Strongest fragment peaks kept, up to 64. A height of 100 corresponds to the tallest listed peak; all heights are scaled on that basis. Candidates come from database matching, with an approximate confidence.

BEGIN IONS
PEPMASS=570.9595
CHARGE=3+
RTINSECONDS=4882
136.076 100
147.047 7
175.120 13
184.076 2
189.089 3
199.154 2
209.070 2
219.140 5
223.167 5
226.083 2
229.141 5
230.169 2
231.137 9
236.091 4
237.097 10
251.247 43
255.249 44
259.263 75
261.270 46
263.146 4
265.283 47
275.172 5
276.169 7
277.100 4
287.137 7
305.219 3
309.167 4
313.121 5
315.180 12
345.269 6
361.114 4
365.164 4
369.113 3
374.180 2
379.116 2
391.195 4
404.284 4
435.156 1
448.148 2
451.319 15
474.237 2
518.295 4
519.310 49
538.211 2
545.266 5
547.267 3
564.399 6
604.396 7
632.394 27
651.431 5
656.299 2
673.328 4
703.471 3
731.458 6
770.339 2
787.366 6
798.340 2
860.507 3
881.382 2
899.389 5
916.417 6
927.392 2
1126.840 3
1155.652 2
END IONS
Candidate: [TMTpro]-VDIVENQAM[Oxidation]DTR (confidence 99%)
Mods: a TMTpro tag on the N-terminus and oxidation on M9 | Chemical formula: C64[13C]7H120N18[15N]2O26S | Error: -0.7 ppm | Share of listed intensity explained: 21% | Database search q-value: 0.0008
Peak labels:
| m/z | ion |
|---|---|
| 175.120 | y(1) |
| 276.169 | y(2) |
| 391.195 | y(3) |
| 404.284 | b(1) |
| 519.310 | b(2) |
| 545.266 | y(5)-CH4SO |
| 604.396 | a(3) |
| 632.394 | b(3) |
| 673.328 | y(6)-CH4SO |
| 703.471 | a(4) |
| 731.458 | b(4) |
| 787.366 | y(7)-CH4SO |
| 860.507 | b(5) |
| 916.417 | y(8)-CH4SO |
| 1155.652 | b(8)-H2O |

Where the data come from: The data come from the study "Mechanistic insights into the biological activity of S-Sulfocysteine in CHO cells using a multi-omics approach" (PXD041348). The analysed material came from Cricetulus griseus. Recorded for this sample: run type: fraction series; strain: CHO-K1 GS; material: cells; extract: tryptic peptides, high pH reversed-phase fraction; fraction: fraction 1. Proteolysis: trypsin. Instrument for these spectra: timsTOF Pro.